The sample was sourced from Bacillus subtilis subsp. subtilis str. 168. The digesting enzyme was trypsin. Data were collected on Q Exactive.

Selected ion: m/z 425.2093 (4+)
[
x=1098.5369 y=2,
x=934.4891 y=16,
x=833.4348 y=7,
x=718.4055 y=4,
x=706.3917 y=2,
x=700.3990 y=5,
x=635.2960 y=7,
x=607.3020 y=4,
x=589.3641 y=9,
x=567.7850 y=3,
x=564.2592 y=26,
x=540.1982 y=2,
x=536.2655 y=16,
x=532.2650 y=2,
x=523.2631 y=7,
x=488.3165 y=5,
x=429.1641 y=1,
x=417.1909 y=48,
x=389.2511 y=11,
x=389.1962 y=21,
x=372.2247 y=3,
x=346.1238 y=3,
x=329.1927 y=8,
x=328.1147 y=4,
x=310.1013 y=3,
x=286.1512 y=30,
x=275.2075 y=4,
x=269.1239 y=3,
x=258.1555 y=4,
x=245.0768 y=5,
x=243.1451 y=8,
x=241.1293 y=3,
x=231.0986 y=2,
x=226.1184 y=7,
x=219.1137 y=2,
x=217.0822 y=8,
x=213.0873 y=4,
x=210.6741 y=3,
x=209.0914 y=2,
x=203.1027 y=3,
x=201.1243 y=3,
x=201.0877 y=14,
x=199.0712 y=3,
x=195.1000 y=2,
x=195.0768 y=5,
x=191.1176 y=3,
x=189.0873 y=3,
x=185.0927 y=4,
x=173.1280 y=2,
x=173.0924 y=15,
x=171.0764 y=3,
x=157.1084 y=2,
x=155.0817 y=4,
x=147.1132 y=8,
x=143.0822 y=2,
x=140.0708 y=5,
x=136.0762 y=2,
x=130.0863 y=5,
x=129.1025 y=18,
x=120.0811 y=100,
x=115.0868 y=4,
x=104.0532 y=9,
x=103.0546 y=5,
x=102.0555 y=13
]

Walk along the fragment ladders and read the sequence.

The precursor m/z of 425.2093 at charge 4+ translates to a neutral mass of 1696.808 Da.

y ions in order from the C-terminus, measured from water plus a proton (19.018):
y1 147.1132: +128.0954 = K
y2 275.2075: +128.0943 = K
y3 389.2511: +114.0436 = N
y4 488.3165: +99.0654 = V
y5 589.3641: +101.0476 = T
y6 718.4055: +129.0414 = E
y7 833.4348: +115.0293 = D
y8 934.4891: +101.0543 = T
Subtract the last y ion from the whole peptide (MH+): 763.33 = a gap (residues unknown)

b ladder from the N-terminus, baseline proton = 1.007:
b2 286.1512: +285.1439 = possibly E + R, or V + W
b3 417.1909: +131.0397 = M
b4 564.2592: +147.0683 = F
b5 635.2960: +71.0368 = A

Between the cleavages of b 635.2960 and y 934.4891, by the precursor mass: 129.04 = E

Together the steps give [gap 285.1439]MFAETDETVNKK, with each open stretch written as its mass.

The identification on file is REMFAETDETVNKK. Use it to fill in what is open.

- RE: calculated 285.144, observed 285.1439
The peptide's calculated mass is 1696.809 Da.

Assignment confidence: secure, 99%
Identified fragments:
102.0555: imm(E)
104.0532: imm(M)
120.0811: imm(F)
129.1025: y1-H2O+
130.0863: y1-NH3+
147.1132: y1+
173.0924: int. AE-CO
173.1280: int. TV-CO
189.0873: int. TD-CO
191.1176: int. FA-CO
199.0712: int. TD-H2O
201.0877: int. AE
201.1243: int. TV
203.1027: int. ET-CO
213.0873: int. ET-H2O
217.0822: int. TD
219.1137: int. FA
231.0986: int. ET
243.1451: int. NK
245.0768: int. DE
258.1555: a2+
269.1239: b2-NH3+
275.2075: y2+
286.1512: b2+
328.1147: int. ETD-H2O
346.1238: int. ETD
372.2247: y3-NH3+
389.1962: a3+
389.2511: y3+
417.1909: b3+
488.3165: y4+
523.2631: y9-H2O++
532.2650: y9++
536.2655: a4+
564.2592: b4+
567.7850: y10++
589.3641: y5+
607.3020: a5+
635.2960: b5+
700.3990: y6-H2O+
718.4055: y6+
833.4348: y7+
934.4891: y8+